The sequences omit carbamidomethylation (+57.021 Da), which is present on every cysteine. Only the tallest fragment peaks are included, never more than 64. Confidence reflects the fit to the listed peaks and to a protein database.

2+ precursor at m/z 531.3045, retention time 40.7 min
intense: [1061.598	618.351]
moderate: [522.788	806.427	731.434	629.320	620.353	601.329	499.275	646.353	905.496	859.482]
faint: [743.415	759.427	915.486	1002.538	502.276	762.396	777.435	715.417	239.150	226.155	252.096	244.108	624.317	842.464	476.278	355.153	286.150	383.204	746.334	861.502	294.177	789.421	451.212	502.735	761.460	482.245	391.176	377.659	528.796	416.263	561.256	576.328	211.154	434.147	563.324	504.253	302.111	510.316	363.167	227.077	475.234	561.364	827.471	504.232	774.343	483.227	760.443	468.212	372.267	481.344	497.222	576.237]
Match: RVWGFLQR (confident, 99%)
Formula: C50H76N16O10
Precursor mass error: +1.3 ppm
Matched intensity: 65%
Peak identities:
mz,ion
416.26,y3
563.32,y4
620.35,y5
806.43,y6
905.50,y7
499.28,b4
646.35,b5
759.43,b6
286.15,y2-NH3
239.15,b2-NH3
482.25,b4-NH3
629.32,b5-NH3
618.35,a5
731.43,a6
522.79,prec-NH3 2+
1061.60,prec
391.18,internal-WGF

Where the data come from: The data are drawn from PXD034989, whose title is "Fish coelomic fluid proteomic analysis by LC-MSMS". Digestion protease: trypsin. Measurements were performed with timsTOF Pro as the instrument.